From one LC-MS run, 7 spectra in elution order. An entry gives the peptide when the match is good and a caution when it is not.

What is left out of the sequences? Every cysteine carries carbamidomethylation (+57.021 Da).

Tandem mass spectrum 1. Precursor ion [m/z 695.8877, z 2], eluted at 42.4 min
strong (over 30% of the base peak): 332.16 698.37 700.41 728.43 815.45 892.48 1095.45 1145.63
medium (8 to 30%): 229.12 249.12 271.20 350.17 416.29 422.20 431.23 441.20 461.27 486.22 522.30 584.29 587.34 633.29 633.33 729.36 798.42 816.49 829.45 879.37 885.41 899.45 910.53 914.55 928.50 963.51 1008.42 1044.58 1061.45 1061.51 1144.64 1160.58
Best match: VFTEFTHIVAVK [fairly confident, 90%]
Bonds covered: 4 of 11 | Observed mass: 1389.761 Da
Annotated peaks:
416.29	y4
914.55	y8
522.30	y9(2+)
1144.64	y10

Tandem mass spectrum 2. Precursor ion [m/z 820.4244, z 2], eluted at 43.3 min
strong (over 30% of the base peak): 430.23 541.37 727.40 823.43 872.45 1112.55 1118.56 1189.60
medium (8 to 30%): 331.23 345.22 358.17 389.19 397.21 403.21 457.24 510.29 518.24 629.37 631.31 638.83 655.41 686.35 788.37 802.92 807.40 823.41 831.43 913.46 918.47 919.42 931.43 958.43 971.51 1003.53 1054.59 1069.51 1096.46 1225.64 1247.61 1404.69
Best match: LATELGDNVPSLPEGK [fairly confident, 90%]
Bonds covered: 4 of 15 | Observed mass: 1638.834 Da
Annotated peaks:
430.23	y4
727.40	y7
1112.55	y11
1225.64	y12
913.46	b9
397.21	b4-18
510.29	b5-18

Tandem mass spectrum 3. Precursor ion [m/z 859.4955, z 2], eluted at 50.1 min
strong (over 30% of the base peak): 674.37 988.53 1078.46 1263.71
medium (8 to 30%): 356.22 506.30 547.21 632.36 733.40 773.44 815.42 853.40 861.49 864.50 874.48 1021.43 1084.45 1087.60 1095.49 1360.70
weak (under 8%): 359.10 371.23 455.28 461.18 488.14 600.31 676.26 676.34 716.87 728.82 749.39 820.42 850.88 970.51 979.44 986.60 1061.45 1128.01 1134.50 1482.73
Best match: LIEVPLAHIPEPVYK [fairly confident, 90%]
Bonds covered: 4 of 14 | Observed mass: 1716.976 Da
Annotated peaks:
506.30	y4
1263.71	y11
632.36	y11(2+)
356.22	b3
455.28	b4
986.60	b9

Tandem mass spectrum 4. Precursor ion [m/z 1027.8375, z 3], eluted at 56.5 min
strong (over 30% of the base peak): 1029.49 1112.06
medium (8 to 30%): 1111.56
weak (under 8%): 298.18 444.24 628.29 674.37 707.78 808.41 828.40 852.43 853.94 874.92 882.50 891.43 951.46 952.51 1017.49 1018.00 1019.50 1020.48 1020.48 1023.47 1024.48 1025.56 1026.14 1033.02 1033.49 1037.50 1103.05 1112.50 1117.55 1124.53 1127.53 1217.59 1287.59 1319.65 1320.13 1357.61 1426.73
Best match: TTLQPTPAAAVDM[+15.9949]LPTVAYSDNPSTSFAAK [tentative, 60%] or none of these [tentative, 40%]
Observed mass: 3080.491 Da
Annotated peaks:
808.41	y8
1037.50	y10
1124.53	y11
1287.59	y12
828.40	y16(2+)
1319.65	y26(2+)
444.24	b4
952.51	b10
1426.73	b14
1019.50	y10-18
1020.48	y10-17
1127.53	y22-18(2+)
298.18	b3-18

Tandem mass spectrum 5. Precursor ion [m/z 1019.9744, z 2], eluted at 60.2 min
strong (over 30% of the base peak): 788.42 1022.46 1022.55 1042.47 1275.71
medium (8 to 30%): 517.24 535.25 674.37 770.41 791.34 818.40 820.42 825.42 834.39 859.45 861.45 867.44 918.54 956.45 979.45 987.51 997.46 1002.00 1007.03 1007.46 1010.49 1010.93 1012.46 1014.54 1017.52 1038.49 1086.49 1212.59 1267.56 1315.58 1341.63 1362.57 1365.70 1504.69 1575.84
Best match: GSFGSVYEGISGDGDFFAVK [tentative, 60%] or none of these [tentative, 40%]
Observed mass: 2037.934 Da
Annotated peaks:
1042.47	y10
1212.59	y12
1341.63	y13
1504.69	y14
535.25	b6
997.46	b10
517.24	b6-18
979.45	b10-18

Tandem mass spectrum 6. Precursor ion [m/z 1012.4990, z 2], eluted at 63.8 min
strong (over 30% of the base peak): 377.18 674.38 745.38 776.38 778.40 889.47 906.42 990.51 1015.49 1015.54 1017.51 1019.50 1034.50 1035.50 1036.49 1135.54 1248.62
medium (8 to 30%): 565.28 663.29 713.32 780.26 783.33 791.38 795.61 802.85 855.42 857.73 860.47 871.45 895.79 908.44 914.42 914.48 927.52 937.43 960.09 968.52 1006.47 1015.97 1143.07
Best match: YEELAGLLTPFGEDGVSAR [fairly confident, 90%]
Bonds covered: 6 of 18 | Observed mass: 2022.983 Da
Annotated peaks:
937.43	y9
1034.50	y10
1135.54	y11
1248.62	y12
745.38	y15(2+)
663.29	b6
776.38	b7
889.47	b8
990.51	b9
871.45	b8-18
1035.50	y10 13C

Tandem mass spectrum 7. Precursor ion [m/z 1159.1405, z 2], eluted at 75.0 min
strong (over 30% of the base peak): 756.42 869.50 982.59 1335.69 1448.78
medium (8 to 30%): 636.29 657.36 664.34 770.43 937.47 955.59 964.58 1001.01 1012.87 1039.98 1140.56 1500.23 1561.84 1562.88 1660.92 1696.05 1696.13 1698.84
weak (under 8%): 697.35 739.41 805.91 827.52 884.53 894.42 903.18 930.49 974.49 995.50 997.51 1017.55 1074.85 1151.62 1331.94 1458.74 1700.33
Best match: VGSAAASLVLLPLNYLVSNSGGSK [tentative, 60%] or none of these [tentative, 40%]
Observed mass: 2316.266 Da
Annotated peaks:
636.29	y7
1335.69	y13
1448.78	y14
1561.84	y15
1660.92	y16
657.36	b8
756.42	b9
869.50	b10
982.59	b11
964.58	b11-18

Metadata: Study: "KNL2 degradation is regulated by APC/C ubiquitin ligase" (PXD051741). The sample derives from Arabidopsis thaliana. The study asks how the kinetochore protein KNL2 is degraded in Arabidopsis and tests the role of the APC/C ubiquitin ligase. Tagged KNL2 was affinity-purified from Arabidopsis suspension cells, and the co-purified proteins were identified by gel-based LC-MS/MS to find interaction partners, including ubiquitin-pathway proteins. Recorded for this sample: extract: IgG bead affinity purification, in-gel tryptic digest. Proteolytic enzyme: trypsin. Instrument for these spectra: maXis.